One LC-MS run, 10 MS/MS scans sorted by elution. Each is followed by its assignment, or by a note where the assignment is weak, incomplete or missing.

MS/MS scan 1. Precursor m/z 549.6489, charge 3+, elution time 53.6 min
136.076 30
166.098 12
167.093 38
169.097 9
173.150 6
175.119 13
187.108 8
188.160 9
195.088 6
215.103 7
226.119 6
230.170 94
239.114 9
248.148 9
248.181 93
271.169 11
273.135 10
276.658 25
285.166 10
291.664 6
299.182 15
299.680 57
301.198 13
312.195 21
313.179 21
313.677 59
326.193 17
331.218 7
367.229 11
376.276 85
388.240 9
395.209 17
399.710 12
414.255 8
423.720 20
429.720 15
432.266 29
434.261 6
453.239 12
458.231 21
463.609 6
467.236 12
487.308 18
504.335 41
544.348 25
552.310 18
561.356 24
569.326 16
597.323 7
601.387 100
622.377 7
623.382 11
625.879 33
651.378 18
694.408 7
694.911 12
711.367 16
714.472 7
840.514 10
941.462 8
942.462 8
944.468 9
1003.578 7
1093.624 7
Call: (+229.16)-TTH(+57.02)YGSLPQK(+229.16)
Assignment confidence: toss-up
Ions assigned: [(376.276, "y1"), (504.335, "y2"), (601.387, "y3"), (301.198, "y3²⁺"), (714.472, "y4"), (331.218, "b1"), (432.266, "b2"), (313.677, "b3²⁺"), (395.209, "b4²⁺"), (423.720, "b5²⁺"), (467.236, "b6²⁺"), (487.308, "y2-NH3"), (840.514, "y6-H2O"), (1003.578, "y7-H2O"), (414.255, "b2-H2O"), (458.231, "b6-H2O²⁺"), (136.076, "Y immonium"), (230.170, "intact tag")]

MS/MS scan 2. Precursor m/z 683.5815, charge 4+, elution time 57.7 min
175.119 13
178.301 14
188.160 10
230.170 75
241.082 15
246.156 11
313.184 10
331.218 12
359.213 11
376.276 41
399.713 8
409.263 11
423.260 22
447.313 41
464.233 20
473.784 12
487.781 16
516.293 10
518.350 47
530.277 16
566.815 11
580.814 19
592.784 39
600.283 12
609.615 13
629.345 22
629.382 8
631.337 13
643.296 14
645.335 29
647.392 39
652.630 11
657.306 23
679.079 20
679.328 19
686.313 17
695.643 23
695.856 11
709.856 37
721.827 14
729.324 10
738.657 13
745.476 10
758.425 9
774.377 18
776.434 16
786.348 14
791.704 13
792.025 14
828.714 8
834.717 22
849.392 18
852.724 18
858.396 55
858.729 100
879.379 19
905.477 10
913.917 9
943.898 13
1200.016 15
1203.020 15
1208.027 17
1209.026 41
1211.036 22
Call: unidentified

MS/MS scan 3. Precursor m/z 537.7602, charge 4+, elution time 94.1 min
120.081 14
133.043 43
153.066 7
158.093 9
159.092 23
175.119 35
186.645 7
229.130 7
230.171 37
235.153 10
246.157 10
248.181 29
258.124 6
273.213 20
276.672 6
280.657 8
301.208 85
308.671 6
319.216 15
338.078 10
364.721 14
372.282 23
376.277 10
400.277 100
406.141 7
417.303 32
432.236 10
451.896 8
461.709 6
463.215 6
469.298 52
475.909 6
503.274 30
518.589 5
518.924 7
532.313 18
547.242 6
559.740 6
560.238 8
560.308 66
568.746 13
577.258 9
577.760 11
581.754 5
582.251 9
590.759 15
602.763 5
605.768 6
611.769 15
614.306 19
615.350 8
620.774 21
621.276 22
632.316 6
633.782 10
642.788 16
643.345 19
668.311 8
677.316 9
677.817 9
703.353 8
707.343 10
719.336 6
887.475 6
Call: no peptide assigned

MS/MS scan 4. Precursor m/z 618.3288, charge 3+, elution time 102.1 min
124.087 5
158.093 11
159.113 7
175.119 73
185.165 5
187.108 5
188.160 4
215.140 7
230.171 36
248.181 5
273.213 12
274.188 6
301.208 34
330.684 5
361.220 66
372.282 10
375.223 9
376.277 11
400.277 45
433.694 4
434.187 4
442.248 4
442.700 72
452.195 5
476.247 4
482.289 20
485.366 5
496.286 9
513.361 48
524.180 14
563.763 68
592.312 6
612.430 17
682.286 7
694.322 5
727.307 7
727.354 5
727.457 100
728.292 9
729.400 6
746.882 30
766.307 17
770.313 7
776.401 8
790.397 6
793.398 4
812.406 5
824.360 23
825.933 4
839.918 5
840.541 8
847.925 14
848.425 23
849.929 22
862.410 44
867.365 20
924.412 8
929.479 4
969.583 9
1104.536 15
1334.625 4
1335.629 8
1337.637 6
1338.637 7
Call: (+229.16)-AVLVDLEPGTMDSVR with a sodium ion in place of a proton (+21.982 Da); the site is not settled
Assignment confidence: very likely
Ions assigned: [(175.119, "y1"), (274.188, "y2"), (361.220, "y3"), (476.247, "y4"), (862.410, "y8"), (563.763, "y10²⁺"), (727.354, "y13²⁺"), (301.208, "b1"), (400.277, "b2"), (513.361, "b3"), (612.430, "b4"), (727.457, "b5"), (840.541, "b6"), (158.093, "y1-NH3"), (273.213, "a1"), (372.282, "a2"), (485.366, "a3"), (159.113, "internal SV-CO"), (187.108, "internal SV"), (230.171, "intact tag")]

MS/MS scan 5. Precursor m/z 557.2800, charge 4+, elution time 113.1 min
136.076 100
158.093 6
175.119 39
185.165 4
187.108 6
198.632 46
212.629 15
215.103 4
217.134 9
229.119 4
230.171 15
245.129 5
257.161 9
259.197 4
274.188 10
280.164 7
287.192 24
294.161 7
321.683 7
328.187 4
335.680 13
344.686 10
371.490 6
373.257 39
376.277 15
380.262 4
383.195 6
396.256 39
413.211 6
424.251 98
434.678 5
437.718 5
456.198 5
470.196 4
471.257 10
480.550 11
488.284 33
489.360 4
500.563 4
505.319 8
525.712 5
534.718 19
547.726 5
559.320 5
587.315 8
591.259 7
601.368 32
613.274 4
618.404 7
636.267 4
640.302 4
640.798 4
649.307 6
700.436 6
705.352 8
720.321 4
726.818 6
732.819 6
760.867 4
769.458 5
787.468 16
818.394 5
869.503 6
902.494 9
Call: (+229.16)-GHYTEGAELVDSVLDVVR plus a calcium ion in place of two protons (+37.947 Da), site not determined
Assignment confidence: very likely
Ions assigned: [(175.119, "y1"), (274.188, "y2"), (373.257, "y3"), (488.284, "y4"), (601.368, "y5"), (700.436, "y6"), (787.468, "y7"), (902.494, "y8"), (705.352, "y13²⁺"), (287.192, "b1"), (424.251, "b2"), (212.629, "b2²⁺"), (587.315, "b3"), (294.161, "b3²⁺"), (344.686, "b4²⁺"), (437.718, "b6²⁺"), (613.274, "b9²⁺"), (720.321, "b11²⁺"), (158.093, "y1-NH3"), (257.161, "y2-NH3"), (471.257, "y4-NH3"), (769.458, "y7-H2O"), (760.867, "y14-H2O²⁺"), (335.680, "b4-H2O²⁺"), (547.726, "b8-H2O²⁺"), (259.197, "a1"), (396.256, "a2"), (559.320, "a3"), (187.108, "internal SV"), (215.103, "internal VD"), (229.119, "internal LD"), (328.187, "internal LVD"), (136.076, "Y immonium"), (230.171, "intact tag")]

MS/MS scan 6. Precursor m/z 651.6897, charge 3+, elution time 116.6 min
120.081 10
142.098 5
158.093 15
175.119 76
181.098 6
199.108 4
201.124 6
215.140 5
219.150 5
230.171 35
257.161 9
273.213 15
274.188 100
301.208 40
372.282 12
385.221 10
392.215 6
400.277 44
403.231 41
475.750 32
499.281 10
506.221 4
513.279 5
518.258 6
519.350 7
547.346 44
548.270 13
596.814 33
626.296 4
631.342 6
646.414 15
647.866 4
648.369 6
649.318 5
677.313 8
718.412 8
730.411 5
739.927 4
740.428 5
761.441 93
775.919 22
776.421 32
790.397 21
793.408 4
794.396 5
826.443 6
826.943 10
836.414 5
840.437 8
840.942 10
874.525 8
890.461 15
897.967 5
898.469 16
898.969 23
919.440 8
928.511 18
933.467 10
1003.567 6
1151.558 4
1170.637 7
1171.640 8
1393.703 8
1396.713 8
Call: (+229.16)-AVFVDLEPTVIDEVR with a sodium ion in place of a proton (+21.982 Da); the site is not settled
Assignment confidence: very likely
Ions assigned: [(175.119, "y1"), (274.188, "y2"), (403.231, "y3"), (518.258, "y4"), (631.342, "y5"), (730.411, "y6"), (928.511, "y8"), (596.814, "y10²⁺"), (301.208, "b1"), (400.277, "b2"), (547.346, "b3"), (646.414, "b4"), (761.441, "b5"), (874.525, "b6"), (158.093, "y1-NH3"), (257.161, "y2-NH3"), (385.221, "y3-H2O"), (273.213, "a1"), (372.282, "a2"), (519.350, "a3"), (181.098, "internal PT-H2O"), (199.108, "internal PT"), (201.124, "internal TV"), (120.081, "F immonium"), (230.171, "intact tag")]

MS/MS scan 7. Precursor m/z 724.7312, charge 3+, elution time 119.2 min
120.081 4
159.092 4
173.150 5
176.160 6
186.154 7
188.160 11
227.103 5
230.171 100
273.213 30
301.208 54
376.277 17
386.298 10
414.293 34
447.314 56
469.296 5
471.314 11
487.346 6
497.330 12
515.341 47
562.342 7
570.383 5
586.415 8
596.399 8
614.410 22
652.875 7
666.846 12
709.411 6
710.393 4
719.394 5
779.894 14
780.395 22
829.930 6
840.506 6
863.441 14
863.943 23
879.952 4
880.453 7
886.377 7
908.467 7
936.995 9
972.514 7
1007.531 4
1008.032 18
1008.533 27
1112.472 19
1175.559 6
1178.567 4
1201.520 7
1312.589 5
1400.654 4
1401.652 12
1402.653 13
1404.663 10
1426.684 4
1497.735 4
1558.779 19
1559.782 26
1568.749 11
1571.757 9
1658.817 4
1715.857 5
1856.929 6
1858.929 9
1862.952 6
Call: unknown

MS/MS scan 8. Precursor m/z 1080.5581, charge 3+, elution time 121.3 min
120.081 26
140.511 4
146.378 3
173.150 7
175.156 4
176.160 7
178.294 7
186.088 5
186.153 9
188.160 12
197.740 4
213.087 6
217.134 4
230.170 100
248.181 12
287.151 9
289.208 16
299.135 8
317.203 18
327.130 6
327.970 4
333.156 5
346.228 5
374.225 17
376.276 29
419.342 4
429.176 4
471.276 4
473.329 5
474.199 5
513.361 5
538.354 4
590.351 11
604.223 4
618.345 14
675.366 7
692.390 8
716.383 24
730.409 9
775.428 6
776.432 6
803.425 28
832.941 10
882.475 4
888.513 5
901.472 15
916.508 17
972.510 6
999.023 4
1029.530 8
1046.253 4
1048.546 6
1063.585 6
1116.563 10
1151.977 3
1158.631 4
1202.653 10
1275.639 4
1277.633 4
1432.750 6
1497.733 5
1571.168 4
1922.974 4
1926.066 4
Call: (+229.16)-SGPFGQIFRPDNFVFGQSGAGNN(-17.03)WAK(+229.16)
Assignment confidence: toss-up
Other contenders: (+229.16)-SGPFGQIFRPDNFVFGQSGAGN(-17.03)NWAK(+229.16) (long shot)
Ions assigned (top candidate): [(376.276, "y1"), (730.409, "y4"), (901.472, "y6"), (972.510, "y7"), (1029.530, "y8"), (1116.563, "y9"), (317.203, "b1"), (374.225, "b2"), (471.276, "b3"), (618.345, "b4"), (675.366, "b5"), (803.425, "b6"), (916.508, "b7"), (1063.585, "b8"), (716.383, "b11²⁺"), (1202.653, "b9-NH3"), (289.208, "a1"), (346.228, "a2"), (590.351, "a4"), (775.428, "a6"), (888.513, "a7"), (186.088, "internal GQ"), (213.087, "internal PD"), (327.130, "internal PDN"), (333.156, "internal FGQ"), (474.199, "internal PDNF"), (120.081, "F immonium"), (230.170, "intact tag")]

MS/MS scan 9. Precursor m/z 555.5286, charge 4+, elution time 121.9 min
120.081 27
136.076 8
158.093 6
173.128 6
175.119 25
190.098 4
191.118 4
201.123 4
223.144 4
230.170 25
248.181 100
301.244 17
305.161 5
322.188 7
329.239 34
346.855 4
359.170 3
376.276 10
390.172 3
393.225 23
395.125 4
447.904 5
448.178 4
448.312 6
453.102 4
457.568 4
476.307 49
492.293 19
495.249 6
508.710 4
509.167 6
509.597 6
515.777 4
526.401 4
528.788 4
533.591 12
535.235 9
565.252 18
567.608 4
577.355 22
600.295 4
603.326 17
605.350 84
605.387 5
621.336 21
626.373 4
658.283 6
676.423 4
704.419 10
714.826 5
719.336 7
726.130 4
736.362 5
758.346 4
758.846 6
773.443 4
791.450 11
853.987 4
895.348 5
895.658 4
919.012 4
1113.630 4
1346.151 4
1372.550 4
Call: (+229.16)-VFEVSLADLQNDEVAFR + a calcium ion in place of two protons (+37.947 Da) (site open)
Assignment confidence: very likely
Ions assigned: [(175.119, "y1"), (322.188, "y2"), (393.225, "y3"), (492.293, "y4"), (621.336, "y5"), (508.710, "y8²⁺"), (565.252, "y9²⁺"), (658.283, "y11²⁺"), (714.826, "y12²⁺"), (758.346, "y13²⁺"), (329.239, "b1"), (476.307, "b2"), (605.350, "b3"), (704.419, "b4"), (791.450, "b5"), (158.093, "y1-NH3"), (305.161, "y2-NH3"), (603.326, "y5-H2O"), (773.443, "b5-H2O"), (301.244, "a1"), (448.312, "a2"), (577.355, "a3"), (676.423, "a4"), (173.128, "internal SL-CO"), (201.123, "internal SL"), (509.167, "internal LQND(+37.95)"), (120.081, "F immonium"), (230.170, "intact tag"), (758.846, "y13²⁺ isotope")]

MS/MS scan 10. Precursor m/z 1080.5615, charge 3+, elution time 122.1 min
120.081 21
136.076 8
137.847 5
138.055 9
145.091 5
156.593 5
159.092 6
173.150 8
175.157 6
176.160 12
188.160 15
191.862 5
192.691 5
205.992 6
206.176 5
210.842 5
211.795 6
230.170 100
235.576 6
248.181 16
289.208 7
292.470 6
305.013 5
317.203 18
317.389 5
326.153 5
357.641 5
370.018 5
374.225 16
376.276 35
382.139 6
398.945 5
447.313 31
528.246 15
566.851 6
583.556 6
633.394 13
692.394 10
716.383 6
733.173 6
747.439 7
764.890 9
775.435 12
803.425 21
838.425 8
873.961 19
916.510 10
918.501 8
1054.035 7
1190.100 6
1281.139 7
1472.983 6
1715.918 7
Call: (+229.16)-SGPFGQIFRPDN(-17.03)FVFGQSGAGNNWAK(+229.16)
Assignment confidence: likely
Ions assigned: [(376.276, "y1"), (447.313, "y2"), (633.394, "y3"), (747.439, "y4"), (918.501, "y6"), (317.203, "b1"), (374.225, "b2"), (803.425, "b6"), (916.510, "b7"), (716.383, "b11²⁺"), (764.890, "b12²⁺"), (838.425, "b13²⁺"), (1054.035, "b17²⁺"), (1190.100, "b21²⁺"), (289.208, "a1"), (775.435, "a6"), (120.081, "F immonium"), (159.092, "W immonium"), (230.170, "intact tag")]

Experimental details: The sample derives from Mus musculus. Triton X-100 insoluble spinal cord fraction, EasyPep trypsin/Lys-C digestion, TMT labelling, pooled, high-pH reversed-phase fractionation into 8 fractions, 135 min nanoLC gradient, Orbitrap Fusion Lumos, MS2 at 50k resolution. Conditions of this sample: material: spinal cord, Triton X-100 insoluble fraction; extract: 0.5% Triton X-100 insoluble fraction. Proteins were proteolysed with trypsin. Acquisition was done on Orbitrap Fusion Lumos.